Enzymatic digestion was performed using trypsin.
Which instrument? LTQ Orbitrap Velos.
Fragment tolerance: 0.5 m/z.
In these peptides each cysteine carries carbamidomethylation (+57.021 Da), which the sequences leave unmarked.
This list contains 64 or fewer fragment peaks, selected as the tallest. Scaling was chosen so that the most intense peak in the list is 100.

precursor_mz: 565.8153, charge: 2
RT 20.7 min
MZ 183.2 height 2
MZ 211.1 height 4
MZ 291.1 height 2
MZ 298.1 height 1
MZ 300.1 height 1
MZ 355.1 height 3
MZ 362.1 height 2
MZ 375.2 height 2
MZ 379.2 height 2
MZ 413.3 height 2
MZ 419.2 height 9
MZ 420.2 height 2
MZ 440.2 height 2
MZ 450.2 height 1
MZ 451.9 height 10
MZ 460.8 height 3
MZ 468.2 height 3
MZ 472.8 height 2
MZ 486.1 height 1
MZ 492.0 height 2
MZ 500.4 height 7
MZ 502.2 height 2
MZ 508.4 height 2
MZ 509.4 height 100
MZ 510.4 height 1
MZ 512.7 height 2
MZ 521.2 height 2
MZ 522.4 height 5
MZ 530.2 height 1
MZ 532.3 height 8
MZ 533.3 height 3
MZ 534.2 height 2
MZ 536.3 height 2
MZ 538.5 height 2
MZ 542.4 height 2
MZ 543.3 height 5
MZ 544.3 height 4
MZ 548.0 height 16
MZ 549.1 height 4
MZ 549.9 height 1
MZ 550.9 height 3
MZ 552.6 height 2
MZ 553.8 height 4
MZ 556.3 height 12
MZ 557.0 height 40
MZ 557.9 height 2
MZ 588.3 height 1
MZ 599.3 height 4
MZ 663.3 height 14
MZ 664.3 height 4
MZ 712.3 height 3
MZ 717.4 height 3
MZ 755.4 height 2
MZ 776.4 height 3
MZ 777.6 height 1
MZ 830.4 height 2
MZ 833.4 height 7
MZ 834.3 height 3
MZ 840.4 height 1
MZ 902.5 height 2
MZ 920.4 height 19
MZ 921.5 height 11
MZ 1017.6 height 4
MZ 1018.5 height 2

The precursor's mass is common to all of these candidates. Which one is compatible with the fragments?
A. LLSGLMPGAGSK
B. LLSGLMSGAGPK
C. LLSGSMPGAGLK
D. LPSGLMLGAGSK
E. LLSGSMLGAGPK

The answer is LPSGLMLGAGSK, option D. Matched b and y ions per candidate: 7 for A, 3 for B, 3 for C, 18 for D and 4 for E.

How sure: 99%
Assigned peaks: 362.1 = y4 | 419.2 = y5 | 532.3 = y6 | 663.3 = y7 | 776.4 = y8 | 833.4 = y9 | 920.4 = y10 | 460.8 = y10²⁺ | 1017.6 = y11 | 509.4 = y11²⁺ | 211.1 = b2 | 355.1 = b4 | 468.2 = b5 | 599.3 = b6 | 712.3 = b7 | 840.4 = b9 | 902.5 = y10-H2O | 451.9 = y10-H2O²⁺ | 557.0 = precursor-H2O²⁺ | 420.2 = y5 iso1 | 533.3 = y6 iso1 | 664.3 = y7 iso1 | 777.6 = y8 iso1 | 834.3 = y9 iso1 | 921.5 = y10 iso1 | 1018.5 = y11 iso1